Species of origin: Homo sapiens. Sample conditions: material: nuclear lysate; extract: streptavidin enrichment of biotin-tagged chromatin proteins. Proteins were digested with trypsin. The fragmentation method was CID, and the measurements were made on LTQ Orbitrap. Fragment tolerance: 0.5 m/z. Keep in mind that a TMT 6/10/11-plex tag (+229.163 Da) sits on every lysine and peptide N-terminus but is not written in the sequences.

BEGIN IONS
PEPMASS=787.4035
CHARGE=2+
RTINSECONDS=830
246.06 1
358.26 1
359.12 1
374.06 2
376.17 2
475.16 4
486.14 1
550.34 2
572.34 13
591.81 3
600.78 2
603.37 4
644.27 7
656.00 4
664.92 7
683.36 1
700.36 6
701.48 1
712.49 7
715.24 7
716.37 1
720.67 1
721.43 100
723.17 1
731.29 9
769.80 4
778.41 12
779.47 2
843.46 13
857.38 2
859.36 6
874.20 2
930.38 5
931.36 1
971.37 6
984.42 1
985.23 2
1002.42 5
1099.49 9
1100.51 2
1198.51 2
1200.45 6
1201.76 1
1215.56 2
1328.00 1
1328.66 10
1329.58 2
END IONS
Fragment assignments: 246.06 y2 | 475.16 y4 | 603.37 y5 | 731.29 y6 | 859.36 y7 | 930.38 y8 | 359.12 b1 | 644.27 b4 | 715.24 b5 | 843.46 b6 | 971.37 b7 | 1099.49 b8 | 1200.45 b9 | 1328.66 b10 | 1198.51 y11-NH3 | 778.41 prec-H2O++ | 716.37 b5 iso1 | 931.36 y8 iso1 | 1329.58 b10 iso1
Best hit: EDGLAQQQTQLN (prob. 99%)
Modified residues: only the fixed ones
Calculated mass: 1572.7947 Da
Error: -1.4 ppm
Source protein: Fatty acid synthase (FASN, P49327)
Species: Homo sapiens